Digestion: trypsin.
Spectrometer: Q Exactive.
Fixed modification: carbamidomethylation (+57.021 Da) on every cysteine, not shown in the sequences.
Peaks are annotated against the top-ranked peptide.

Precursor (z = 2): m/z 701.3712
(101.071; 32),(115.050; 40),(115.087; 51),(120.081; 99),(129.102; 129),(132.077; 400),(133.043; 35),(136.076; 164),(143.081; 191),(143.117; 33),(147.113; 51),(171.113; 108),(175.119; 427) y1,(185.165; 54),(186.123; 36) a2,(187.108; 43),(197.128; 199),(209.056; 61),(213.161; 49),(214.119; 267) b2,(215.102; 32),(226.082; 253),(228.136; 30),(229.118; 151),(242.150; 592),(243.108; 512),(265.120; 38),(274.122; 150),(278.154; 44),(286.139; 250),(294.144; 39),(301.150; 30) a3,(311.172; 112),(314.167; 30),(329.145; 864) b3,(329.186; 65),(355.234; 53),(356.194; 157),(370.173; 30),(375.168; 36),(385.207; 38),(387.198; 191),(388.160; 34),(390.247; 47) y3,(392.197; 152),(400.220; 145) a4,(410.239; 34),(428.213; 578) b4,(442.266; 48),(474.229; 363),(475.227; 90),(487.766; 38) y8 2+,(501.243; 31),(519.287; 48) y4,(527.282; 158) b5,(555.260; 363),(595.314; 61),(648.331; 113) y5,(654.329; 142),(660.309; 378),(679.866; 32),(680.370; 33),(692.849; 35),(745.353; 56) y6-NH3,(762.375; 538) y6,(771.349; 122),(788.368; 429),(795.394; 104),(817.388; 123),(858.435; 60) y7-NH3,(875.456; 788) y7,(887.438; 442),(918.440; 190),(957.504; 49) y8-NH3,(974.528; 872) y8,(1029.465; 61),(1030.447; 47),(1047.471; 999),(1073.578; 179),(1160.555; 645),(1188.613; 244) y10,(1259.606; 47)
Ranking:
1. (carb)-GIDVVLNEESKR, strong
Modifications: carbamylation on the N-terminus | Calculated mass: 1400.7260 Da | Precursor mass error: +1.3 ppm | Share of listed intensity explained: 36% | Bond coverage: 9 of 11 | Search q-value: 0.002 | Measured neutral mass: 1400.728 Da | Order taken from the database: G1-I2, S10-K11